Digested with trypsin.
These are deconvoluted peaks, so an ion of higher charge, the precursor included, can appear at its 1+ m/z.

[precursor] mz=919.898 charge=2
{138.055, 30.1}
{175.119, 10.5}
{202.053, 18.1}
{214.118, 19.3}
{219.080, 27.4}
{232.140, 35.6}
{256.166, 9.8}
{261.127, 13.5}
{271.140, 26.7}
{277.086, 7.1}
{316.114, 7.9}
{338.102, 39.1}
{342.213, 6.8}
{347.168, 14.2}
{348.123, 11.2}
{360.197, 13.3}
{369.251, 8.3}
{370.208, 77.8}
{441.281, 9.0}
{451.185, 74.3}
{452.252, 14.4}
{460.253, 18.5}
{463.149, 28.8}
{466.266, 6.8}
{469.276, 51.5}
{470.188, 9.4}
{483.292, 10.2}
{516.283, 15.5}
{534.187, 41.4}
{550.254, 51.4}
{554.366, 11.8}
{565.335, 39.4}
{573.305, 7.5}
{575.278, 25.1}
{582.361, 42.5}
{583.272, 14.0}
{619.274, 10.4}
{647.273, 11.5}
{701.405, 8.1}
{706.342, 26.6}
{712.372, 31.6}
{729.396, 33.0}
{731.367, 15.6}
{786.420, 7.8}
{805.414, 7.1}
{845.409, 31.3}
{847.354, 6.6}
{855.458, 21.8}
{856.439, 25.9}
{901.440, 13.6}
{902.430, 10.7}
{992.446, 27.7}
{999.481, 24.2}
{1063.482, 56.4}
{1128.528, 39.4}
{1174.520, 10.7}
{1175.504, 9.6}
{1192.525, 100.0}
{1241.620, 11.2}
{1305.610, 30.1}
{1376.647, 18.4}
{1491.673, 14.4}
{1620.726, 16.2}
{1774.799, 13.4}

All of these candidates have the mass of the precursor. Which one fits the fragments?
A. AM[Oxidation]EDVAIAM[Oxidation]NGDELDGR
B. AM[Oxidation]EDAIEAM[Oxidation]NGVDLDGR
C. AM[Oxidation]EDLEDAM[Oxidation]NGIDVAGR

Candidate B: AM[Oxidation]EDAIEAM[Oxidation]NGVDLDGR. Matches (b and y ions) = 10 for A, 20 for B and 8 for C.

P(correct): 0.99
Peaks accounted for: {"y1": 175.119, "y2": 232.140, "y3": 347.168, "y4": 460.253, "y5": 575.278, "y7": 731.367, "y8": 845.409, "y9": 992.446, "y10": 1063.482, "y11": 1192.525, "y12": 1305.610, "y13": 1376.647, "y14": 1491.673, "y15": 1620.726, "b2": 219.080, "b3": 348.123, "b4": 463.149, "b5": 534.187, "b6": 647.273, "b8": 847.354, "y10-CH4SO": 999.481, "y11-CH4SO": 1128.528, "y11-H2O": 1174.520, "y11-NH3": 1175.504, "y12-CH4SO": 1241.620, "b5-CH4SO": 470.188, "b6-CH4SO": 583.272, "a6": 619.274, "int(NGV)": 271.140, "int(EDA)": 316.114}